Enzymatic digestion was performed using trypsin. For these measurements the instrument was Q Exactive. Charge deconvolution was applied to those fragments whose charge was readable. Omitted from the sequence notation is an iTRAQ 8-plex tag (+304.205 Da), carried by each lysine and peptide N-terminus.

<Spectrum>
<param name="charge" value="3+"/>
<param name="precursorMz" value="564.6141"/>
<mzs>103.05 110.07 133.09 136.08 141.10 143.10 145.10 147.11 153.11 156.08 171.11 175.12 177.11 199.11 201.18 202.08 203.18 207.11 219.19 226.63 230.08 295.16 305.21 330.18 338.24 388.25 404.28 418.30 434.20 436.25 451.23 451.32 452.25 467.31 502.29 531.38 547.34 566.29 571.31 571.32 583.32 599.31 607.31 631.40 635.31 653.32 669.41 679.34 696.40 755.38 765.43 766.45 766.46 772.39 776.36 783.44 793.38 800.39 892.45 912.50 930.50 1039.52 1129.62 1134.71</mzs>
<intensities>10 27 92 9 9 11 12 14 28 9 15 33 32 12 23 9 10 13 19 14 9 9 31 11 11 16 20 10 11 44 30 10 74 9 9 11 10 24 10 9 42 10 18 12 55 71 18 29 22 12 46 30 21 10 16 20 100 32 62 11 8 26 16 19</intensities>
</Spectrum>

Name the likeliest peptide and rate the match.
M(ox)NSFVNDIFER - confident

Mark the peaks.
y1 175.12
whole tag 305.21
y3-NH3 434.20
y3 451.23
b1 452.25
b2-CH4SO 502.29
b2 566.29
b3-H2O 635.31
b3 653.32
y5 679.34
a4 772.39
y6-NH3 776.36
y6 793.38
b4 800.39
y7 892.45
y8 1039.52

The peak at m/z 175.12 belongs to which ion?
You are looking at y1 at m/z 175.12, which corresponds to the last residue (R), charge 1+.

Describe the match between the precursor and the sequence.
A theoretical m/z of 564.6170 puts the error at -5.1 ppm.

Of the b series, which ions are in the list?
b1, b2, b3 and b4.